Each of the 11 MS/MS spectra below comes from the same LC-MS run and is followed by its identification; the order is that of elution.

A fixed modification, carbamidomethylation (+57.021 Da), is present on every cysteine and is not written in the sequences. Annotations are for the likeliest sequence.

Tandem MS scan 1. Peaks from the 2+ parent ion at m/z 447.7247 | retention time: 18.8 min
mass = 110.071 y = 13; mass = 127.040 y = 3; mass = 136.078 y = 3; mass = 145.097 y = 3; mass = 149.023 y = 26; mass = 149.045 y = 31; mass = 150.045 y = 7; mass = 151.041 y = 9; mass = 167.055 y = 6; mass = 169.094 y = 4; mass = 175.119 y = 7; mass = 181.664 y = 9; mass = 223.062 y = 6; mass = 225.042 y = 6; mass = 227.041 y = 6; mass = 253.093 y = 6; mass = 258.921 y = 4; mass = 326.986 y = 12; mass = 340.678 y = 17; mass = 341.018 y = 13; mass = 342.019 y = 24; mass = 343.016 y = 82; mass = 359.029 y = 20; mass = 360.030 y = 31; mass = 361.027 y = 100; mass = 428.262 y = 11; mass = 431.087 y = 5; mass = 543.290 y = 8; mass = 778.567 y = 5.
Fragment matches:
110.07 imm H
175.12 y1
340.68 y6 2+
428.26 y4
543.29 y5
Assignment: VDHDGPVR
Confidence: fairly high, 90%
Elemental formula: C37H59N13O13; Bonds covered: 4 of 7; Protein: Peptide synthetase MbtE (Peptide synthase) (mbtE, I6Y0L1); Protein positions: 1022-1029; Measured neutral mass: 893.435 Da; Order not shown by the fragments: V1-D2, G5-V7

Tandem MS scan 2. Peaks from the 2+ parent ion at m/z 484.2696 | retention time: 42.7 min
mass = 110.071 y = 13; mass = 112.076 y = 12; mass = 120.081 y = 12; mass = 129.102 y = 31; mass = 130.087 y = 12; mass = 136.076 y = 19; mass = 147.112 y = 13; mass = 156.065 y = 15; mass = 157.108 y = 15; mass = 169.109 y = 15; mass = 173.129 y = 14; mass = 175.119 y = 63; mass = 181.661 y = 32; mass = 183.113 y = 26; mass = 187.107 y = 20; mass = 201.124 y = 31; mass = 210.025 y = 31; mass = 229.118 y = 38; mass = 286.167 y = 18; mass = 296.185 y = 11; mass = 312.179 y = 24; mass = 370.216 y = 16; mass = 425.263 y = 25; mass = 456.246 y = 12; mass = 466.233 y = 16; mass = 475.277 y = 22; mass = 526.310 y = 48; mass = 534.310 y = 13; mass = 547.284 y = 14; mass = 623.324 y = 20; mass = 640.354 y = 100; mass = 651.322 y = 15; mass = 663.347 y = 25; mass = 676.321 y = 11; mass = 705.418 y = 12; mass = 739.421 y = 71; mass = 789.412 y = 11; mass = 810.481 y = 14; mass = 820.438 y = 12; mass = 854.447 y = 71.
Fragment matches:
110.07 imm H
157.11 y1-H2O
175.12 y1
201.12 a2
229.12 b2
312.18 y2
370.22 y6 2+
425.26 y3
526.31 y4
623.32 y5-NH3
640.35 y5
739.42 y6
854.45 y7
Assignment: LDVNTLHR
Confidence: high, 99%
Elemental formula: C41H70N14O13; Bonds covered: 7 of 7; Protein: Bifunctional enzyme CysN/CysC (cysNC, P9WNM5); Protein positions: 354-361; Measured neutral mass: 966.525 Da; Order not shown by the fragments: none

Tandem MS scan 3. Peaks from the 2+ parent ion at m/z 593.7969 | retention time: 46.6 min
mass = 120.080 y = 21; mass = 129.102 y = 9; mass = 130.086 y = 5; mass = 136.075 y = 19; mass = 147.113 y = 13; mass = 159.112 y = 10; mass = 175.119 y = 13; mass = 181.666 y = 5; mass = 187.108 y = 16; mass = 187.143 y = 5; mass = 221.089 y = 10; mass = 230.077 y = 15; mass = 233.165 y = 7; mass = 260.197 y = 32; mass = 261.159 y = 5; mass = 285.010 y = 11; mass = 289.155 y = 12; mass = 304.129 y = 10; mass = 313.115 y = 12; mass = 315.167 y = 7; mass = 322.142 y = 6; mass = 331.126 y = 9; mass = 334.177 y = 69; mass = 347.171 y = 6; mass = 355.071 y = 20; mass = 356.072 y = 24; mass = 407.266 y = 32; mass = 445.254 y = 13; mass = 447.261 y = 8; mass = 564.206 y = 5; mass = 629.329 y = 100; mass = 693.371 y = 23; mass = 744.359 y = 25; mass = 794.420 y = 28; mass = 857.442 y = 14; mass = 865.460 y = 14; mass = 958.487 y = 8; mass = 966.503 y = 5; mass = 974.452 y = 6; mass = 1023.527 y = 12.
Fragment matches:
120.08 imm F
136.08 imm Y
175.12 y1
304.13 b3-H2O
322.14 b3
347.17 internal FAQ
445.25 y4
693.37 y6
794.42 y7
865.46 y8
966.50 y9
1023.53 y10
Assignment: YGTATTFAQAR
Confidence: high, 99%
Elemental formula: C52H79N15O17; Bonds covered: 7 of 10; Protein: Carbamoyl phosphate synthase large chain (carB, P9WPK3); Protein positions: 706-716; Measured neutral mass: 1185.579 Da; Order not shown by the fragments: T6-F7, A8-A10
Looks chimeric with: DNTLDPEVER (2+, m/z 594.28): b2 230.08, b3 331.13, y5 629.33, y6 744.36, y7 857.44, y8 958.49

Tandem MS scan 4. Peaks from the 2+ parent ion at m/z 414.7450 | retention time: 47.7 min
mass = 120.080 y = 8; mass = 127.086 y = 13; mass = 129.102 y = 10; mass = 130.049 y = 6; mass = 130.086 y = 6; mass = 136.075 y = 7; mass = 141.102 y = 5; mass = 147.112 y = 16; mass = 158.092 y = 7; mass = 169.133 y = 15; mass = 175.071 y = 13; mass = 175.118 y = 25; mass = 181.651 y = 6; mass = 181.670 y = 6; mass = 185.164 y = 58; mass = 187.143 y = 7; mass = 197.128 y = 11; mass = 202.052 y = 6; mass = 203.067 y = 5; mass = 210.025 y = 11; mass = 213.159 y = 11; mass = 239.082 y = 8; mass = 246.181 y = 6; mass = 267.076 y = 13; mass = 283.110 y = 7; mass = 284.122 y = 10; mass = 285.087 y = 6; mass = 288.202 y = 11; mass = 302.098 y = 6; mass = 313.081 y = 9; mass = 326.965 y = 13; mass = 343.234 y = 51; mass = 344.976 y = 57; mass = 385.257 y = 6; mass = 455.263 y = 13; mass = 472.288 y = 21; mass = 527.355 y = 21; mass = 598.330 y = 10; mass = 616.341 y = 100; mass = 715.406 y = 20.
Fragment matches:
129.10 y1-H2O
130.09 y1-NH3
147.11 y1
175.07 a2
203.07 b2
246.18 y2
284.12 b3-H2O
343.23 y3
527.36 y5
Assignment: DSVLAPVK
Confidence: high, 99%
Elemental formula: C37H65N9O12; Bonds covered: 5 of 7; Protein: Endonuclease NucS (nucS, P9WIY5); Protein positions: 177-184; Measured neutral mass: 827.475 Da; Order not shown by the fragments: D1-S2, L4-A5

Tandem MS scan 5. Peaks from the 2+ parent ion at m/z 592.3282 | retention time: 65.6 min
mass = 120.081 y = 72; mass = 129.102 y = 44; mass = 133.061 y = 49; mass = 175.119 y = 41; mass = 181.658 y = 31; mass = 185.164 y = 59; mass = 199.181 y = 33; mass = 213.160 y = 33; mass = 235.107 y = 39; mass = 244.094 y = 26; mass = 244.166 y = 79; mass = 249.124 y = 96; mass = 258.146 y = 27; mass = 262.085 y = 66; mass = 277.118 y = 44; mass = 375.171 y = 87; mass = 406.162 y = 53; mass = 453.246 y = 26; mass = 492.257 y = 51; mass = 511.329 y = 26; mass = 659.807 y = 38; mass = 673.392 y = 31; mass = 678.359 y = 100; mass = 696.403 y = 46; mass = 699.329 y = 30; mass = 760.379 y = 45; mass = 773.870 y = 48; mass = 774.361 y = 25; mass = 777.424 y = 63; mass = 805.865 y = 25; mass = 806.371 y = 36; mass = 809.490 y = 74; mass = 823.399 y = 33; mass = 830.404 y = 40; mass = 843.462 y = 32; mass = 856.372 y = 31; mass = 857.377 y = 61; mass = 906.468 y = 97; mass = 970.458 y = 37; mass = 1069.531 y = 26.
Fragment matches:
129.10 y1-H2O
244.17 y2
262.09 b2
375.17 b3
511.33 y5
696.40 y7
809.49 y8
Assignment: M(ox)NIIANPGIPK
Confidence: high, 99%
Elemental formula: C52H90N14O15S; Bonds covered: 5 of 10; Protein: Alkyl hydroperoxide reductase AhpD (ahpD, P9WQB5); Protein positions: 104-114; Measured neutral mass: 1182.642 Da; Order not shown by the fragments: M1-N2, A5-N6, P7-I9, P10-K11
Looks chimeric with: FEEVSVGYPR (2+, m/z 591.79): y1 175.12, b2 277.12, b3 406.16, y4 492.26, y6 678.36, y7 777.42, y8 906.47

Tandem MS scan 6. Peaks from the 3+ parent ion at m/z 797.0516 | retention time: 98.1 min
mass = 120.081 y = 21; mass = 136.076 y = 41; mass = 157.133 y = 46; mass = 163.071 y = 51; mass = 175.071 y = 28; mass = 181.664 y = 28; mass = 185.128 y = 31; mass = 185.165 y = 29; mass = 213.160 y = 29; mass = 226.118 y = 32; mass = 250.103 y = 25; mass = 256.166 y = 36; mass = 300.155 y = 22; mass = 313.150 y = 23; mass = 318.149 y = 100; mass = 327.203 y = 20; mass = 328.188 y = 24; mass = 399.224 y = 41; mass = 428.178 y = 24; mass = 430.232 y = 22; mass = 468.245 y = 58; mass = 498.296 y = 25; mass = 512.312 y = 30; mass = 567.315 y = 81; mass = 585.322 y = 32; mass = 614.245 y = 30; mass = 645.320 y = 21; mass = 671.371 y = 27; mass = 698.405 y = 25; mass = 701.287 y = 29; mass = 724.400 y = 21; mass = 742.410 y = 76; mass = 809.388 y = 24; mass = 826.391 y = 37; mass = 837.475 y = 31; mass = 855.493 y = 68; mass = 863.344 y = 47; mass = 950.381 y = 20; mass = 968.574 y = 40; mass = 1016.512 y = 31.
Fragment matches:
163.07 y2
250.10 y3
313.15 internal SPQ
328.19 internal LVD
428.18 internal PQSD
430.23 b5
614.25 internal PQSDGE
671.37 b7
724.40 b8-H2O
742.41 b8
837.48 b9-H2O
855.49 b9
863.34 y9
968.57 b10
Assignment: ITGSALQALLVDQESPQSDGESSG
Confidence: fairly high, 90%
Elemental formula: C98H161N27O42; Bonds covered: 8 of 23; Protein: Proteasome subunit alpha (prcA, P9WHU1); Protein positions: 225-248; Measured neutral mass: 2388.133 Da; Order not shown by the fragments: I1-A5, L6-Q7, V11-S15, P16-E21, S23-G24

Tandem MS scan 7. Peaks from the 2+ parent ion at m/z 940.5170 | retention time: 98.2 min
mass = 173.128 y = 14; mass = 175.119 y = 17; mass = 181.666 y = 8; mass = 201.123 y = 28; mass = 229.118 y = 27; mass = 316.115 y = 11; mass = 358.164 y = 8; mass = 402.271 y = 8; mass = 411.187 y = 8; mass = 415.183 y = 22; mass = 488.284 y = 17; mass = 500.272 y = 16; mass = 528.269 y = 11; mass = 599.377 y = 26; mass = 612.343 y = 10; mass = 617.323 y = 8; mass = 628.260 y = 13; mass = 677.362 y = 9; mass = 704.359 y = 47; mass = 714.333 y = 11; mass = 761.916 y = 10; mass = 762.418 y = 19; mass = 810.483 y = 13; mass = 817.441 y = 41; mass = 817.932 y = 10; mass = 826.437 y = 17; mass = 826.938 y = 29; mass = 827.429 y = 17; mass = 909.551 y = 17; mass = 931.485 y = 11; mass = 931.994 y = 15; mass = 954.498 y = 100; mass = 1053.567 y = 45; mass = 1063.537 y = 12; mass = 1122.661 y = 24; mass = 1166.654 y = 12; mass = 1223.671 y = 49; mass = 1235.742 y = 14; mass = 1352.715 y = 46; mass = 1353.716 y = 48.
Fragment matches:
173.13 a2
201.12 b2
402.27 y4
628.26 b7-NH3
810.48 y8
909.55 y9
931.99 precursor-NH3 2+
1122.66 y11
1235.74 y12
Assignment: SLGSDNAINVVHATVAALK
Confidence: fairly high, 90%
Elemental formula: C81H138N24O27; Bonds covered: 6 of 18; Protein: Small ribosomal subunit protein uS5 (rpsE, P9WH33); Protein positions: 158-176; Measured neutral mass: 1879.019 Da; Order not shown by the fragments: S1-L2, G3-A7, N9-V10, H12-V15, A16-K19
Looks chimeric with: VEEGIEGLVHISELAER (2+, m/z 940.49): y1 175.12, b2 229.12, b4 415.18, y4 488.28, b5 528.27, y5 617.32, y6 704.36, b7 714.33, y7 817.44, y8 954.50, y9 1053.57, b10 1063.54, y10 1166.65, y11 1223.67, y12 1352.72

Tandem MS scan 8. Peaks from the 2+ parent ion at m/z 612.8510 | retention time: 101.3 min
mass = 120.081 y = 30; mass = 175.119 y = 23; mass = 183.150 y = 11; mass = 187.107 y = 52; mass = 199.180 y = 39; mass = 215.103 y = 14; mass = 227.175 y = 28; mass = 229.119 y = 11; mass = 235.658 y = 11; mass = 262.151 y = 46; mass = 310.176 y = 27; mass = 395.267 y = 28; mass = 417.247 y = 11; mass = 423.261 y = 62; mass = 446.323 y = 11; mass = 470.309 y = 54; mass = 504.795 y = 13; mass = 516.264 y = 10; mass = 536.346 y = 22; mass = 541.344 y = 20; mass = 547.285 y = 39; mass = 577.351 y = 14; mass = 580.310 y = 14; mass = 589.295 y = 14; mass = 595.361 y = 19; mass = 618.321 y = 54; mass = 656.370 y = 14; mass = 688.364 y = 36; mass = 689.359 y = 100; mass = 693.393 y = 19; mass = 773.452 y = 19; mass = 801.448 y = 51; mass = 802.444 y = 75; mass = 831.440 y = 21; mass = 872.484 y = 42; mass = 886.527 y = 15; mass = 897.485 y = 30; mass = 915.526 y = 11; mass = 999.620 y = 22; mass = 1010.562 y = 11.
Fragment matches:
175.12 y1
199.18 internal IL-CO
227.18 internal IL
229.12 internal LD
262.15 y2
310.18 b3
395.27 a4
423.26 b4
536.35 b5
547.29 y5
618.32 y6
689.36 y7
802.44 y8
915.53 y9
Assignment: (pyro)-QVVILAAGLDSR
Confidence: high, 99%
Elemental formula: C54H93N15O17; Bonds covered: 7 of 11; Measured neutral mass: 1223.687 Da; Order not shown by the fragments: Q1-V3, G8-D10
Looks chimeric with: DVLGFLYAQAK (2+, m/z 612.84): b2 215.10, y4 417.25, y5 580.31, y6 693.39, y8 897.49, y9 1010.56

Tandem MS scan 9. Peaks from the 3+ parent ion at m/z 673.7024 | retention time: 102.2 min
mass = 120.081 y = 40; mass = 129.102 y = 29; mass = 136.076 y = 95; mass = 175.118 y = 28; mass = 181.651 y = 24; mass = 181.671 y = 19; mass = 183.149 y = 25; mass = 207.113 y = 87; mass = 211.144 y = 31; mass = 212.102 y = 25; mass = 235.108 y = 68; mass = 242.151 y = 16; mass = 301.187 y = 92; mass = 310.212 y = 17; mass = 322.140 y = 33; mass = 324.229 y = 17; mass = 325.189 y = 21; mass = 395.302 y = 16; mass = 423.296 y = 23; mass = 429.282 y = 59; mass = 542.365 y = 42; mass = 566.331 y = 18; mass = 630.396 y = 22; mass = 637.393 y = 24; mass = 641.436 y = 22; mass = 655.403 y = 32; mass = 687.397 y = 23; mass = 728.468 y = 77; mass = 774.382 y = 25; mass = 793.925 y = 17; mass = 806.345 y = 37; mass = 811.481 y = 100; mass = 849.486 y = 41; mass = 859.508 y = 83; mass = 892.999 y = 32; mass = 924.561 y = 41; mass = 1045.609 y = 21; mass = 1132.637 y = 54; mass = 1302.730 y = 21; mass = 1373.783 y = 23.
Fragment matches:
129.10 y1-H2O
136.08 imm Y
207.11 a2
212.10 internal PN
235.11 b2
242.15 internal LAG
301.19 y3
322.14 b3
325.19 internal PNL
429.28 y4
542.37 y5
566.33 internal PNLAGI
641.44 y6
687.40 y14 2+
728.47 y7
774.38 b8
849.49 y17 2+
859.51 y8
893.00 y18 2+
1045.61 y10
1132.64 y11
1373.78 y14
Assignment: YASPNLAGISSVMSVIKPGK
Confidence: high, 99%
Elemental formula: C90H151N23O27S; Bonds covered: 12 of 19; Protein: Murein polymerase (ponA2, A0A5R1Z6W3); Protein positions: 341-360; Measured neutral mass: 2018.085 Da; Order not shown by the fragments: Y1-A2, P4-L6, A7-G8, S11-V12, P18-K20
Looks chimeric with: LPLVLPAVQIAGR (2+, m/z 673.93): y1 175.12, b2 211.14, b3 324.23, b4 423.30, y8 811.48, y9 924.56

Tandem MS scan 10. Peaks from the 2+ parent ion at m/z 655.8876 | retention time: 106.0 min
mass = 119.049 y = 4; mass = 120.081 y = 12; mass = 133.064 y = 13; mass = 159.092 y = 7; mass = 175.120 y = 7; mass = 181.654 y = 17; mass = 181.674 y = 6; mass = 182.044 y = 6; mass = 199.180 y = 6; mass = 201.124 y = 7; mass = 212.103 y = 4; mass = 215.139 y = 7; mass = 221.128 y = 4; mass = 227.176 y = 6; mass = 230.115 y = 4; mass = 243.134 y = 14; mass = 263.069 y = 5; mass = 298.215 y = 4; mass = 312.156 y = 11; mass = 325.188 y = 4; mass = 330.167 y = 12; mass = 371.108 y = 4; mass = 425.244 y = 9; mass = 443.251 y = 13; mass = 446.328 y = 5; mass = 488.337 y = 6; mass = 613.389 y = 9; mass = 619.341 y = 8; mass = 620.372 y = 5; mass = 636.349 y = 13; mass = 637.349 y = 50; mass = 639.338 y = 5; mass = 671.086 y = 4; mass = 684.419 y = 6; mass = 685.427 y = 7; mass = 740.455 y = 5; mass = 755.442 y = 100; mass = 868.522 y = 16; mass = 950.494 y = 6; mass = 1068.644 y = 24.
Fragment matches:
175.12 y1
199.18 internal LL-CO
201.12 internal SL
215.14 a2
227.18 internal LL
243.13 b2
298.22 internal AIL
312.16 b3-H2O
330.17 b3
425.24 b4-H2O
443.25 b4
755.44 y7
868.52 y8
1068.64 y10
Assignment: IESLLPAILEGR
Confidence: fairly high, 90%
Elemental formula: C59H103N15O18; Bonds covered: 5 of 11; Protein: Probable cation-transporting ATPase I (ctpH, P96271); Protein positions: 1268-1279; Measured neutral mass: 1309.761 Da; Order not shown by the fragments: I1-E2, P6-G11

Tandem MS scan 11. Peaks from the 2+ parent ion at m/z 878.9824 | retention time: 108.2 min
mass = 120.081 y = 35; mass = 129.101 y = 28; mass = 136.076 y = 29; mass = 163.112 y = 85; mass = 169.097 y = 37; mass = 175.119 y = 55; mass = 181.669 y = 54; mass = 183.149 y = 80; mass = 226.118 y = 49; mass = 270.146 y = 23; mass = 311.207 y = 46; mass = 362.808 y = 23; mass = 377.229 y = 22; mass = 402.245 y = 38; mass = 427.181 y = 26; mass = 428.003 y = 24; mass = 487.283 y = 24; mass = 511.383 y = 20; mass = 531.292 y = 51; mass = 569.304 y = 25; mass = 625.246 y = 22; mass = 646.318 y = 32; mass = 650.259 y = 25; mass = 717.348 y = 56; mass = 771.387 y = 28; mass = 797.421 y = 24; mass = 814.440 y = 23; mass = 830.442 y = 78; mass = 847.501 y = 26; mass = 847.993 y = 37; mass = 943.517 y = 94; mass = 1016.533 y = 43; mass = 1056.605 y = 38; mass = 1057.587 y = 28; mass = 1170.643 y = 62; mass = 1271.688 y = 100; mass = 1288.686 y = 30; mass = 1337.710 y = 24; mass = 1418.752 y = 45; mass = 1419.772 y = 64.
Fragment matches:
120.08 imm F
175.12 y1
226.12 b3
402.25 y3
531.29 y4
569.30 b6-H2O
646.32 y5
717.35 y6
797.42 b8-NH3
814.44 b8
830.44 y7
943.52 y8
1056.61 y9
1170.64 y10
1271.69 y11
1337.71 b13-H2O
1418.75 y12
Assignment: AGPIFTNLLLADEINR
Confidence: high, 99%
Elemental formula: C79H129N21O24; Bonds covered: 12 of 15; Protein: Probable methanol dehydrogenase transcriptional regulatory protein MoxR3 (moxR3, O53314); Protein positions: 99-114; Measured neutral mass: 1755.950 Da; Order not shown by the fragments: A1-P3, I14-N15

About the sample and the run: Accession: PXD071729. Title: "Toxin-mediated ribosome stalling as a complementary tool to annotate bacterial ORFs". The sample was obtained from Mycobacterium tuberculosis H37Rv. Protein digestion was performed with trypsin. MS instrument: Orbitrap Eclipse.